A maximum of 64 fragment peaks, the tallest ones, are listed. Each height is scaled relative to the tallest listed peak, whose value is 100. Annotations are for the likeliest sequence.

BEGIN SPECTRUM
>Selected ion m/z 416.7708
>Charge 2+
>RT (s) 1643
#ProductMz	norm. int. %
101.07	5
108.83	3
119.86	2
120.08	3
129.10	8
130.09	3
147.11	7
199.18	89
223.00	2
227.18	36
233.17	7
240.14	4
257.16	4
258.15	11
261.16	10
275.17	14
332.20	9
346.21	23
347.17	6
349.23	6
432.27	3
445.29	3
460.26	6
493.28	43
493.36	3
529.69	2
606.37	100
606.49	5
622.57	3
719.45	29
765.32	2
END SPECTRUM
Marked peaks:
mz,ion
147.11,y1
275.17,y2
346.21,y3
493.28,y4
606.37,y5
719.45,y6
227.18,b2
129.10,y1-H2O
130.09,y1-NH3
257.16,y2-H2O
258.15,y2-NH3
199.18,a2
233.17,int. LF-CO
261.16,int. LF
332.20,int. LFA
347.17,int. FAQ
460.26,int. LFAQ
101.07,immonium Q
120.08,immonium F
Peptide call: LLLFAQK
Probability correct: 99%
Modified residues: none | Monoisotopic mass: 831.5218 Da | Share of listed intensity explained: 91% | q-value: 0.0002 | Source protein: ATP-grasp domain-containing protein (C3Y92_09185, A0A4V0YRE1) | Order not fixed by the main ion series: none

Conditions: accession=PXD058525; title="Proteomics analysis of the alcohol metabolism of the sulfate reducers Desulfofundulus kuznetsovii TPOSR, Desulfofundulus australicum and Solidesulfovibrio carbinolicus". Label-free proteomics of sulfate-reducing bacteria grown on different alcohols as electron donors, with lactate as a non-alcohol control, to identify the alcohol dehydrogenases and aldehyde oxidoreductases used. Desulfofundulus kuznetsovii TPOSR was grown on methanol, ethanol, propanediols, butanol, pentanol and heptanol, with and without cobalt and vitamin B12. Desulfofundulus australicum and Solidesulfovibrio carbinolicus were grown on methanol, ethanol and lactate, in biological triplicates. Conditions of this sample: material: cells; genotype: wild type; treatment: electron donor: ethanol; dose: 20 mM; medium: sulfate basal medium with cobalt and vitamin B12; time: mid-exponential phase. Digest: trypsin. Run on Orbitrap Exploris 480, fragmented with HCD.